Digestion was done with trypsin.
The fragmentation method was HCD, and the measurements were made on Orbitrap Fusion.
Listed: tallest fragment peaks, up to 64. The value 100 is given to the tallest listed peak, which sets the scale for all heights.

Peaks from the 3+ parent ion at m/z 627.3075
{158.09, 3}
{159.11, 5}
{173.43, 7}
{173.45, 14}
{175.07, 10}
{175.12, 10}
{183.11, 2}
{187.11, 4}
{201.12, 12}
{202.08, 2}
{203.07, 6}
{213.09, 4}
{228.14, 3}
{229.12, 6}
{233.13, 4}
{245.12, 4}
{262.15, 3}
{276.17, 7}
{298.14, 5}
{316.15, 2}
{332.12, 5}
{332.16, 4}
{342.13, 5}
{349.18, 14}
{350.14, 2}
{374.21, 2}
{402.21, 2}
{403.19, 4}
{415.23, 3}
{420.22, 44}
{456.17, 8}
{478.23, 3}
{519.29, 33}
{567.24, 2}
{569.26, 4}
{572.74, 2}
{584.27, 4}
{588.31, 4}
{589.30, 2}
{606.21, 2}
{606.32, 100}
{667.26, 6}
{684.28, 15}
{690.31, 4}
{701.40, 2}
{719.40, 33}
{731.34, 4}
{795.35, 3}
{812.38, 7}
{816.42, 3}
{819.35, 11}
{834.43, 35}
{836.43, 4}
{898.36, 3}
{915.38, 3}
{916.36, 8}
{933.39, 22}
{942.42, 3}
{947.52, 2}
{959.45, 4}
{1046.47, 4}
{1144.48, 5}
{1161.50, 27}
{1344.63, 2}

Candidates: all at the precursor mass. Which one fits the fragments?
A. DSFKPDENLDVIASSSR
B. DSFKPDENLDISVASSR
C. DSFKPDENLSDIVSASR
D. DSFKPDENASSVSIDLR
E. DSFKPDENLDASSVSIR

Best fit: B
A count of matched b and y ions gives 14 for A, 17 for B, 14 for C, 8 for D and 12 for E.

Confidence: 99%
Interpreted peaks:
158.09: y1-NH3
159.11: int. SV-CO
175.07: a2
175.12: y1
183.11: int. IS-H2O
187.11: int. SV
201.12: int. IS
203.07: b2
213.09: int. PD
228.14: int. NL
229.12: int. LD
245.12: y2-NH3
262.15: y2
276.17: int. FK
298.14: int. DIS-H2O
316.15: int. DIS
332.12: b3-H2O
332.16: y3-NH3
342.13: int. PDE
349.18: y3
350.14: b3
402.21: y4-H2O
403.19: y4-NH3
420.22: y4
456.17: int. PDEN
478.23: b4
519.29: y5
569.26: int. PDENL
572.74: b10-NH3++
588.31: y6-H2O
606.32: y6
684.28: int. PDENLD
690.31: b6
701.40: y7-H2O
719.40: y7
816.42: y8-H2O
819.35: b7
834.43: y8
915.38: b8-H2O
916.36: b8-NH3
933.39: b8
947.52: y9
1046.47: b9
1144.48: b10-NH3
1161.50: b10